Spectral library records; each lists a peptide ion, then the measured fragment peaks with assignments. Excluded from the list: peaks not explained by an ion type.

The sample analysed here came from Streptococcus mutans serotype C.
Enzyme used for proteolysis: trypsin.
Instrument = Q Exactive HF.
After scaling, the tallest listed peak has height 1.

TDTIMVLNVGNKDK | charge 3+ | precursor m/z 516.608
129.102=1.000 = y1-H2O
130.086=0.365 = y1-NH3
147.113=0.434 = y1
189.087=0.488 = a2
199.071=0.068 = b2-H2O
217.082=0.720 = b2
300.120=0.103 = b3-H2O
318.131=0.075 = b3
559.303=0.071 = y10++
561.298=0.361 = y5
660.369=0.178 = y6
774.411=0.381 = b7
887.493=0.441 = y8
986.562=0.241 = y9
1117.592=0.239 = y10
Confidence: high

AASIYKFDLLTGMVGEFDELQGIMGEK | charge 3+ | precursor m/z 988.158
212.102=0.162 = b3-H2O
230.113=0.124 = b3
245.077=0.101 = int DE
258.145=0.105 = y2-H2O
263.102=0.198 = int FD
286.139=0.148 = int VGE
290.116=0.122 = int TGM
315.203=0.097 = a4
318.113=0.092 = int MGE
325.186=0.182 = b4-H2O
333.177=0.474 = y3
343.197=0.089 = b4
392.144=0.110 = int EFD
464.217=0.890 = y4
504.282=0.094 = int KFDL
506.258=0.107 = b5
577.299=0.162 = y5
631.841=0.207 = b12-H2O++
634.324=1.000 = y6
744.363=0.092 = y7-H2O
745.357=0.350 = y7-NH3
762.380=0.437 = y7
781.431=0.179 = b7
875.466=0.446 = y8
896.454=0.234 = b8
1004.508=0.312 = y9
1009.533=0.538 = b9
1119.537=0.550 = y10
1122.621=0.244 = b10
1262.680=0.236 = b12-H2O
1266.603=0.586 = y11
1280.687=0.395 = b12
1377.641=0.093 = y12-H2O
1395.652=0.200 = y12
1411.731=0.202 = b13
1434.647=0.121 = y13-H2O
1452.666=0.984 = y13
1510.787=0.087 = b14
1551.740=0.247 = y14
Confidence: high

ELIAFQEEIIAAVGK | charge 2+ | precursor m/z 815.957
120.081=0.487 = Imm-F
129.102=0.492 = y1-H2O
130.086=0.069 = y1-NH3
147.113=0.095 = y1
157.133=0.089 = int IA-CO
171.112=0.079 = int AV
185.128=0.121 = int IA
204.134=0.359 = y2
215.139=0.868 = a2
225.124=0.128 = b2-H2O
243.133=1.000 = b2
276.134=0.090 = int FQ
303.203=0.120 = y3
338.207=0.313 = b3-H2O
356.218=0.322 = b3
374.237=0.103 = y4
387.150=0.070 = int QEE
409.242=0.132 = b4-H2O
427.256=0.116 = b4
445.276=0.448 = y5
558.359=0.232 = y6
671.445=0.107 = y7
800.478=0.079 = y8
831.422=0.099 = b7
929.524=0.302 = y9
1040.549=0.109 = y10-NH3
1057.585=0.255 = y10
1204.640=0.278 = y11
1275.686=0.285 = y12
1410.742=0.118 = b13-NH3
Confidence: high

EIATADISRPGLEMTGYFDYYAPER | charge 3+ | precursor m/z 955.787
215.139=1.000 = a2
225.123=0.077 = b2-H2O
243.134=0.293 = b2
288.119=0.102 = int TAD
296.161=0.079 = b3-H2O
314.170=0.068 = b3
384.188=0.105 = y3-NH3
397.209=0.237 = b4-H2O
401.214=0.220 = y3
468.245=0.077 = b5-H2O
472.249=0.278 = y4
635.310=0.259 = y5
798.377=0.785 = y6
913.400=0.350 = y7
939.479=0.208 = b9-H2O
957.495=0.189 = b9
1060.472=0.381 = y8
1076.486=0.121 = y18++
1133.022=0.197 = y19++
1190.537=0.299 = y20++
1223.514=0.111 = y9
1226.065=0.105 = y21++
1276.580=0.268 = y22++
1280.536=0.292 = y10
1312.101=0.386 = y23++
1512.657=0.069 = y12
Confidence: high